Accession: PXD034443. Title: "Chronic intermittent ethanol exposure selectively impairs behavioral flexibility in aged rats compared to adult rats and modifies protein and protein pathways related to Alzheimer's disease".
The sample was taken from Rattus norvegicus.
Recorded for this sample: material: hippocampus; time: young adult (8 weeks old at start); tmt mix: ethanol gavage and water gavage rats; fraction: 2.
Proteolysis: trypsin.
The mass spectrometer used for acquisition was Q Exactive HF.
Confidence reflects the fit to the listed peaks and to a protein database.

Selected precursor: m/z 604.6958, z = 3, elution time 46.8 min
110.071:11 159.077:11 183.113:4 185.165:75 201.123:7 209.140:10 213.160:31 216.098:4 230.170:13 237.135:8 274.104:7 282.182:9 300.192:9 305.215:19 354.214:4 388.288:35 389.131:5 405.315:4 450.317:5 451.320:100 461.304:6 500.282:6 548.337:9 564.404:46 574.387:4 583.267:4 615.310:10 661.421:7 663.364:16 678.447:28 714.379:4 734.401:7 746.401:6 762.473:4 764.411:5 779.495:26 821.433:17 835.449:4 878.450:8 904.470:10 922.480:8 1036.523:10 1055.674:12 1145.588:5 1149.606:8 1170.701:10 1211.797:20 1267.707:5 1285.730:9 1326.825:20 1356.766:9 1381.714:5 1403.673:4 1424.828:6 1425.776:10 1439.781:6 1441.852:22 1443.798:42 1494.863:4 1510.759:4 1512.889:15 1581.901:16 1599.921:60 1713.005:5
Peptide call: VLSADDK[TMTpro]TNIK[TMTpro] [99%]
PTMs: a TMTpro tag on K7 and a TMTpro tag on K11 | Elemental formula: C67[13C]14H140N16[15N]4O25 | Calculated monoisotopic mass: 1811.0650 Da | Neutral mass: 1811.066 Da
Assignments: 451.320 is y1+, 185.165 is a2+, 1599.921 is y9+, 564.404 is y2+, 213.160 is b2+, 678.447 is y3+, 779.495 is y4+, 1441.852 is y7+, 1211.797 is y5+, 1326.825 is y6+, 305.215 is intact tag, 663.364 is int DDK[TMTpro], 1581.901 is y9-H2O+, 1512.889 is y8+, 159.077 is int SA, 300.192 is b3+, 282.182 is b3-H2O+, 548.337 is int DK[TMTpro], 274.104 is int SAD, 734.401 is int ADDK[TMTpro], 661.421 is y3-NH3+, 201.123 is int LS, 1424.828 is y7-NH3+, 764.411 is int DDK[TMTpro]T, 1713.005 is y10+, 389.131 is int SADD, 183.113 is int LS-H2O, 583.267 is b6-H2O+, 762.473 is y4-NH3+, 216.098 is int TN